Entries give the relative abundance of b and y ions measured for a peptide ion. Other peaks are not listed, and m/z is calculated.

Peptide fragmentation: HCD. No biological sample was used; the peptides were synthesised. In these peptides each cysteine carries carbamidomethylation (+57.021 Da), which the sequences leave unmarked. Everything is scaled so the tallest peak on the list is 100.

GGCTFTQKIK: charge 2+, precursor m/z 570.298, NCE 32
<pre>
115.050 15% b2,
147.113 57% y1,
260.197 29% y2,
275.081 55% b3,
376.129 10% b4,
382.737 3% y6(2+),
388.292 28% y3,
433.261 9% y7(2+),
513.276 55% y8(2+),
516.350 18% y4,
523.197 6% b5,
541.787 24% y9(2+),
617.398 80% y5,
624.245 5% b6,
752.303 6% b7,
764.466 93% y6,
865.514 100% y7,
880.398 7% b8,
993.482 23% b9,
1025.545 6% y8
</pre>

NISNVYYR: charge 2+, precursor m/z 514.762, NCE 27
<pre>
175.119 2% y1,
228.134 16% b2,
315.166 2% b3,
338.182 3% y2,
501.246 10% y3,
528.278 2% b5,
600.314 5% y4,
714.357 12% y5,
801.389 100% y6
</pre>

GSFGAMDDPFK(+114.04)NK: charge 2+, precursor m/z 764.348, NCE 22
<pre>
147.113 9% y1,
261.156 37% y2,
349.151 11% b4,
420.188 33% b5,
503.294 15% y3,
551.228 21% b6,
590.277 16% y9(2+),
618.788 52% y10(2+),
666.255 17% b7,
692.322 77% y11(2+),
747.415 98% y5,
781.282 41% b8,
862.442 42% y6,
977.469 83% y7,
1025.403 9% b10,
1108.509 100% y8,
1179.546 30% y9,
1236.568 25% y10,
1267.541 19% b11
</pre>